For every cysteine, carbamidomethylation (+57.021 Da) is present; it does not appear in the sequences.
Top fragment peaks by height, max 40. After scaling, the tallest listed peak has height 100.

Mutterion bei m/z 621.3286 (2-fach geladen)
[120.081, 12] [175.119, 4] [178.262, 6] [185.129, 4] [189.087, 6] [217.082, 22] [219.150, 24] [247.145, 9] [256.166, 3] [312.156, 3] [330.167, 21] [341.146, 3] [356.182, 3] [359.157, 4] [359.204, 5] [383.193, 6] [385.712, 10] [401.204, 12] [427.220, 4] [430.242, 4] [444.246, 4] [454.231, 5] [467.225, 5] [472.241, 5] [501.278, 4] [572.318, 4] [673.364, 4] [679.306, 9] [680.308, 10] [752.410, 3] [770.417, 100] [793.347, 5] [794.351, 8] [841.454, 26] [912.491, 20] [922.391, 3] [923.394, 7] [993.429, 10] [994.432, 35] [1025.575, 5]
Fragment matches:
y1: 175.119
y3: 359.204
y4: 430.242
y5: 501.278
y6: 572.318
y7: 673.364
y8: 770.417
y8(2+): 385.712
y9: 841.454
y10: 912.491
y11: 1025.575
b2: 217.082
b3: 330.167
b4: 401.204
b5: 472.241
y8-H2O: 752.410
b3-H2O: 312.156
b4-H2O: 383.193
b5-H2O: 454.231
a2: 189.087
a5: 444.246
int LA: 185.129
int LAA: 256.166
Rank 1: SELAAPTAAAPSR
Est. probability: 99%
Matched intensity: 64%
Backbone bonds with an ion: 10 of 12
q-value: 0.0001
Protein match: Lipoprotein protein (lppB, Q2K964)
Protein positions: 116-128
Species: Rhizobium etli
Measured neutral mass: 1240.643 Da
Order not shown by the fragments: S1-E2, P11-S12
Likely co-fragmented peptide: FVAENPDYER, 2+, precursor 620.29. Ions: b2 247.145, y3 467.225, y5 679.306, y6 793.347, y7 922.391, y8 993.429

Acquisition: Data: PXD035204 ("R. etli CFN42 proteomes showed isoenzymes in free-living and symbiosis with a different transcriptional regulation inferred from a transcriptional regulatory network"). Organism of origin: Rhizobium etli CFN 42. The sample: strain: CFN42; material: free-living cells; setting: free-living culture; time: 6 h growth; medium: minimal medium with ammonium chloride and succinate. Digested with trypsin. The measurements used LTQ as the mass spectrometer and HCD for fragmentation.